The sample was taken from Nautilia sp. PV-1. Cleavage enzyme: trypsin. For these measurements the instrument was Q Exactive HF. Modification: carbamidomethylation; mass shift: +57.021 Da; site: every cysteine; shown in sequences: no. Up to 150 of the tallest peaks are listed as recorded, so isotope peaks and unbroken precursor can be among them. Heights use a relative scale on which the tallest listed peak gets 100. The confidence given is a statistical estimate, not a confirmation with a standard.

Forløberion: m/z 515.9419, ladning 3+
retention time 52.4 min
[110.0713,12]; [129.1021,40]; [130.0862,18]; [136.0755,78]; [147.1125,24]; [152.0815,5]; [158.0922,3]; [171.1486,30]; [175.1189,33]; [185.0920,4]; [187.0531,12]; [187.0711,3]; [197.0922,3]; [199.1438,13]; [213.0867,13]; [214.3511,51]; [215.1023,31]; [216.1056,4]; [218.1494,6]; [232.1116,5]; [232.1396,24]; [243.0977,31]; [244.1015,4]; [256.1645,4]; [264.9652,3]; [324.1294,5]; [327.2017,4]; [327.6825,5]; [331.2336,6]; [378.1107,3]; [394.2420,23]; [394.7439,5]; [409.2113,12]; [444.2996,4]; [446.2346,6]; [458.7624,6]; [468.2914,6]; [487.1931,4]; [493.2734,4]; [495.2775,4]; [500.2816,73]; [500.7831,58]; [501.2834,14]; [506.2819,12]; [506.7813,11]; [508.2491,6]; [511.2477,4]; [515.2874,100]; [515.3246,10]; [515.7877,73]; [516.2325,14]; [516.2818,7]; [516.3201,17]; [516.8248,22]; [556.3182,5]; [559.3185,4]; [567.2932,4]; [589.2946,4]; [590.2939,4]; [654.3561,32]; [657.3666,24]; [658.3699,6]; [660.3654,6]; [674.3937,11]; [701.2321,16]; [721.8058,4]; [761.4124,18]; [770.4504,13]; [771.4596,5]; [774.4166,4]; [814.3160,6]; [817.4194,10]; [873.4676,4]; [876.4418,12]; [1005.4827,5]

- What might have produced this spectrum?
  VVVDKEN[Deamidated]TTIVDGR
Reliability: 99%

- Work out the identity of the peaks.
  {"175.1189": "y1", "232.1396": "y2", "446.2346": "y4", "559.3185": "y5", "660.3654": "y6", "761.4124": "y7", "876.4418": "y8", "1005.4827": "y9", "567.2932": "y10^2", "199.1438": "b2", "158.0922": "y1-NH3", "171.1486": "a2"}

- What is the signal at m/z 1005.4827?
  mz=1005.4827; ion=y9; description=the last 9 residues (ENTTIVDGR), charge 1+